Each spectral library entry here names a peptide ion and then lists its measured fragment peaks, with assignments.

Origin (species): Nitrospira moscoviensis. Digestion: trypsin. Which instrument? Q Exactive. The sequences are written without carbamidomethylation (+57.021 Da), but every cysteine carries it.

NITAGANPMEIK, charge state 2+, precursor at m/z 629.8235
87.06 <3%>[a1] 88.04 <5%> 88.91 <2%> 91.30 <2%> 110.07 <3%> 120.08 <4%> 129.07 <2%>[internal AG] 129.10 <13%>[y1-H2O]
130.09 <4%>[y1-NH3] 136.08 <4%> 141.10 <6%> 145.10 <7%>[internal TA-CO] 147.11 <6%>[y1] 155.12 <16%> 173.09 <4%>[internal TA] 183.11 <16%>
190.77 <2%> 200.14 <100%>[a2] 201.10 <2%>[internal PM-CO] 209.05 <3%> 211.11 <4%>[b2-NH3] 215.14 <3%>[internal IT] 228.13 <24%>[b2] 229.10 <5%>[internal PM]
230.11 <3%>[internal TAG] 243.11 <4%>[internal GAN] 243.13 <2%>[internal EI] 244.09 <3%> 260.20 <7%>[y2] 301.01 <2%> 301.15 <2%>[internal TAGA] 311.17 <8%>[b3-H2O]
329.18 <4%>[b3] 358.14 <12%>[internal PME] 371.23 <4%>[y3-H2O] 389.24 <3%>[y3] 415.19 <4%> 443.23 <3%> 470.36 <3%> 471.22 <5%>[internal PMEI]
472.18 <4%>[internal NPME] 617.33 <19%>[y5] 626.26 <2%> 731.36 <4%>[y6] 836.13 <3%> 836.28 <3%> 859.43 <13%>[y8] 930.46 <7%>[y9]
1031.51 <13%>[y10] 1032.50 <6%> 1117.40 <2%> 1173.66 <2%>
Estimated confidence: 0.99

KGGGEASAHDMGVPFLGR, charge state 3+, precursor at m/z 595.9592
129.10 <64%> 130.06 <22%> 130.09 <8%> 141.10 <13%> 142.06 <10%> 147.11 <16%> 155.08 <7%> 159.09 <23%>
169.07 <8%> 169.10 <16%>[b2-NH3] 175.12 <20%>[y1] 180.10 <19%> 186.12 <8%>[b2] 187.07 <6%>[internal GE] 204.13 <15%> 217.13 <11%>[internal PF-CO]
226.12 <20%>[b3-NH3] 232.14 <11%>[y2] 245.13 <12%>[internal PF] 253.09 <13%>[internal HD] 256.11 <9%> 266.12 <6%> 273.13 <38%> 283.18 <7%>
285.01 <7%> 295.18 <13%>[y5²⁺] 301.13 <8%> 301.19 <77%> 311.21 <7%> 328.20 <8%>[y3-NH3] 345.22 <8%>[y3] 355.07 <7%>
356.07 <8%> 357.07 <16%> 358.21 <9%>[internal PFL] 384.19 <7%> 398.19 <7%>[b9²⁺] 414.21 <7%> 419.71 <8%> 447.19 <17%>[b10-NH3²⁺]
455.70 <55%>[b10²⁺] 492.29 <8%>[y4] 549.73 <30%>[b12²⁺] 564.78 <10%>[y10²⁺] 572.32 <9%>[y5-NH3] 581.79 <8%> 589.34 <100%>[y5] 589.44 <6%>
613.79 <10%> 616.32 <8%> 640.30 <8%>[b8-H2O] 651.33 <12%> 651.82 <8%> 658.31 <19%>[b8] 667.28 <7%> 745.43 <37%>[y7]
772.43 <11%> 782.31 <10%> 801.38 <6%> 829.39 <10%>[y17²⁺] 876.47 <38%>[y8] 878.47 <9%> 991.50 <43%>[y9] 1128.56 <11%>[y10]
Estimated confidence: 0.99

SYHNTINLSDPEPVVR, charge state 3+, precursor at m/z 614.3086
129.10 <27%> 130.08 <10%> 136.07 <13%>[imm(Y)] 141.10 <19%> 143.12 <12%> 147.11 <11%> 157.13 <25%> 169.10 <38%>
169.13 <10%> 171.11 <7%> 173.13 <16%> 175.12 <36%>[y1] 178.05 <7%> 183.11 <6%> 185.13 <26%> 197.13 <8%>
199.11 <26%> 200.14 <14%> 201.12 <9%> 215.14 <8%> 227.10 <23%> 228.13 <10%> 241.09 <7%> 252.11 <6%>
282.18 <9%> 287.01 <9%> 300.06 <7%> 301.06 <7%> 336.16 <9%> 344.67 <12%> 348.70 <14%>[y6²⁺] 355.07 <7%>
356.07 <13%> 357.07 <19%> 358.07 <19%> 359.06 <14%> 370.15 <10%>[b3-H2O] 388.16 <13%>[b3] 453.28 <8%>[y4-NH3] 470.31 <90%>[y4]
484.26 <8%> 502.21 <10%>[b4] 513.29 <7%> 513.79 <12%> 558.33 <12%> 585.24 <7%>[b5-H2O] 603.25 <16%>[b5] 673.36 <14%>
696.40 <100%>[y6] 698.32 <7%>[b6-H2O] 716.34 <14%>[b6] 744.40 <23%> 748.29 <8%> 784.36 <15%> 813.36 <7%>[b7-NH3] 830.38 <18%>[b7]
857.48 <21%> 860.39 <6%> 898.46 <14%>[y8] 913.41 <14%> 916.34 <6%> 928.51 <16%> 1025.57 <13%> 1044.45 <14%>
Estimated confidence: 0.99

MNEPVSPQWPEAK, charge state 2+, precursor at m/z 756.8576
110.07 <12%> 115.09 <7%> 120.08 <21%> 129.10 <11%>[y1-H2O] 130.06 <7%> 130.09 <8%>[y1-NH3] 133.04 <5%> 136.08 <50%>
147.11 <13%>[y1] 159.09 <20%>[imm(W)] 169.13 <35%>[internal PV-CO] 175.12 <14%> 187.11 <5%>[internal VS] 197.13 <23%>[internal PV] 198.09 <6%> 199.11 <7%>[internal EP-CO]
200.14 <9%>[y2-H2O] 201.07 <21%> 207.11 <7%> 216.10 <7%>[internal NE-CO] 218.10 <7%>[a2] 218.15 <35%>[y2] 226.08 <13%>[internal NE-H2O] 226.12 <25%>[internal PQ]
227.10 <11%>[internal EP] 229.06 <24%>[b2-NH3] 233.09 <8%> 244.09 <24%>[internal NE] 246.09 <99%>[b2] 251.10 <8%> 260.14 <9%> 279.10 <10%>
280.16 <7%> 282.11 <5%> 284.16 <18%>[internal PVS] 298.14 <7%>[internal PEA] 313.15 <7%>[internal SPQ] 358.11 <18%>[b3-NH3] 375.13 <25%>[b3] 395.19 <5%>
412.20 <18%>[internal PQW] 426.23 <7%>[y4-H2O] 428.22 <5%>[y7²⁺] 444.24 <100%>[y4] 444.31 <5%> 455.16 <6%>[b4-NH3] 471.23 <5%> 471.74 <7%>[y8²⁺]
499.22 <10%>[internal SPQW] 509.27 <7%>[internal PVSPQ] 569.80 <8%>[y10²⁺] 612.31 <6%>[y5-H2O] 630.32 <23%>[y5] 644.29 <6%> 667.35 <7%> 695.34 <12%>[internal PVSPQW]
741.35 <5%>[y6-NH3] 836.25 <6%> 855.43 <48%>[y7] 942.46 <51%>[y8] 943.45 <12%> 970.39 <9%> 1041.51 <10%> 1138.58 <40%>[y10]
Estimated confidence: 0.99